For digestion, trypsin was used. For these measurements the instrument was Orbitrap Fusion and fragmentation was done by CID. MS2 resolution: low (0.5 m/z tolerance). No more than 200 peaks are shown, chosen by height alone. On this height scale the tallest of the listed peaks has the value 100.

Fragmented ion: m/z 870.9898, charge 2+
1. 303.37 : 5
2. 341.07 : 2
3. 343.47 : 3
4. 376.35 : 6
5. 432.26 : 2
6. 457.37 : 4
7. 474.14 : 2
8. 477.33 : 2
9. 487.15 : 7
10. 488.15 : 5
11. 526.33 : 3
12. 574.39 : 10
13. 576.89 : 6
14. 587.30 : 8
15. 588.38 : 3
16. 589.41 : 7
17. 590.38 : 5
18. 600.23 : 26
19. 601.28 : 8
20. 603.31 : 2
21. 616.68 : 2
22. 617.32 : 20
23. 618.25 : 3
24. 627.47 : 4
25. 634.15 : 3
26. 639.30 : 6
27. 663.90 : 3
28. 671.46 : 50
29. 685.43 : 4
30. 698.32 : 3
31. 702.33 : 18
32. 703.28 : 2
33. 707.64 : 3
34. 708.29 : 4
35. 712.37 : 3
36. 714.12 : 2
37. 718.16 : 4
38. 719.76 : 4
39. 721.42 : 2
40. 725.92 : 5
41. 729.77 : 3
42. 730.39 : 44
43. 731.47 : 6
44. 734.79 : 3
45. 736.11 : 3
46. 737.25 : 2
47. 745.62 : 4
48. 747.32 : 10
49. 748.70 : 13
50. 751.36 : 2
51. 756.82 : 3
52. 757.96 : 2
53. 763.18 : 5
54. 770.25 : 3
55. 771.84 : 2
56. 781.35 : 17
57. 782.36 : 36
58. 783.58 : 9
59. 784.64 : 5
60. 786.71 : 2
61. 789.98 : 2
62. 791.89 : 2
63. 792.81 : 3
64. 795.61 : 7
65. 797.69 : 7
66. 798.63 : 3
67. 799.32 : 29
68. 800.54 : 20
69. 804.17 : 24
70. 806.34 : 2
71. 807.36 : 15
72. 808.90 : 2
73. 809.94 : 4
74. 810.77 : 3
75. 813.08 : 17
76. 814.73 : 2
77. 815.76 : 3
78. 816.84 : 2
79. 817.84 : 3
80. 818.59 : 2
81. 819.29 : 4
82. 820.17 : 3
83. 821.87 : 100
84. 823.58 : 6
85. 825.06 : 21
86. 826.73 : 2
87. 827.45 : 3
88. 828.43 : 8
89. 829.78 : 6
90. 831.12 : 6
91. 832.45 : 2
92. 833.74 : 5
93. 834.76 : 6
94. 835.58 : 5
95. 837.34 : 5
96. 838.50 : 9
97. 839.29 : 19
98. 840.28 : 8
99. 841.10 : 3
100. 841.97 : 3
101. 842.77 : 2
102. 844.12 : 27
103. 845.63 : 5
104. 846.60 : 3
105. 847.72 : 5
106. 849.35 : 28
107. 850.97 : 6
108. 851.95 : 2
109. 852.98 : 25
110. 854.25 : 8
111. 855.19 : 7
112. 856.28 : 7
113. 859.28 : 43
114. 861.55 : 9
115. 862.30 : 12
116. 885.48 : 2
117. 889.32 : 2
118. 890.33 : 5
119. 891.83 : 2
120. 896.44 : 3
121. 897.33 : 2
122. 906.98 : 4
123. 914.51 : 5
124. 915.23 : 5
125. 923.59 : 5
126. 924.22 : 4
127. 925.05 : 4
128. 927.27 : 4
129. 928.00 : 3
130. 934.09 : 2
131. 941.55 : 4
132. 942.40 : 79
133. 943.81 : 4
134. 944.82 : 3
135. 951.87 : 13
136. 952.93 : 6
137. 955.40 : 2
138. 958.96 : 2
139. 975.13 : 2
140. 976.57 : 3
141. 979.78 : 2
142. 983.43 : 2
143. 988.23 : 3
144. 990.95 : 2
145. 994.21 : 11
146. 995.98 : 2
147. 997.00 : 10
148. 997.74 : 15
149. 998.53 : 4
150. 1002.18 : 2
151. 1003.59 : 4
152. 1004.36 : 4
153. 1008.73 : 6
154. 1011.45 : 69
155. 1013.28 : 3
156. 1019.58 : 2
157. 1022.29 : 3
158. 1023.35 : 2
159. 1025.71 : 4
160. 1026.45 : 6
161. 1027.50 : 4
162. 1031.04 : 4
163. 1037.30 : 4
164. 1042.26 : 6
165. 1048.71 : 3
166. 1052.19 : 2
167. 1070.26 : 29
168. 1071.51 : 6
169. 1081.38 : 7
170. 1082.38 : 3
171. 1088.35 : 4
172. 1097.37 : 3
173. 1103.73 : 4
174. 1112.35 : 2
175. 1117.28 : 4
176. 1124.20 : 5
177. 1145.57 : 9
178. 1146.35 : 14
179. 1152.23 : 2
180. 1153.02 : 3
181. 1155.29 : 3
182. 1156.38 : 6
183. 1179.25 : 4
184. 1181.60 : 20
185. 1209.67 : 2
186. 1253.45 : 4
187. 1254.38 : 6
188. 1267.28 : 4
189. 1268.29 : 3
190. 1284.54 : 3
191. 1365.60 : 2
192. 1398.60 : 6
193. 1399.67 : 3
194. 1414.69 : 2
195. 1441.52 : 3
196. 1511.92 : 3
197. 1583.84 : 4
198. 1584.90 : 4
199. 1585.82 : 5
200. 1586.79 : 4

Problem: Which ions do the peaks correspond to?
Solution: 477.33: y2, 574.39: y3, 671.46: y4, 799.32: y5, 1011.45: y7, 1398.60: y10, 617.32: b3, 730.39: b4, 827.45: b5, 942.40: b6, 1070.26: b7, 1365.60: b10, 781.35: y5-18, 782.36: y5-17, 600.23: b3-17, 712.37: b4-18, 702.33: a4, 601.28: b3-17 M+1, 618.25: b3 M+1, 731.47: b4 M+1, 1399.67: y10 M+1

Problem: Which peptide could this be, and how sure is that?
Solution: [TMT6plex]-INC[Carbamidomethyl]IPDQPPTK[TMT6plex]
Match confidence: very high

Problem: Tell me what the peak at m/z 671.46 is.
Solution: At m/z 671.46: y4, corresponding to the last 4 residues (PPTK), charge 1+.

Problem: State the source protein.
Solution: Maltase-glucoamylase (MGAM, O43451), residues 99 to 109.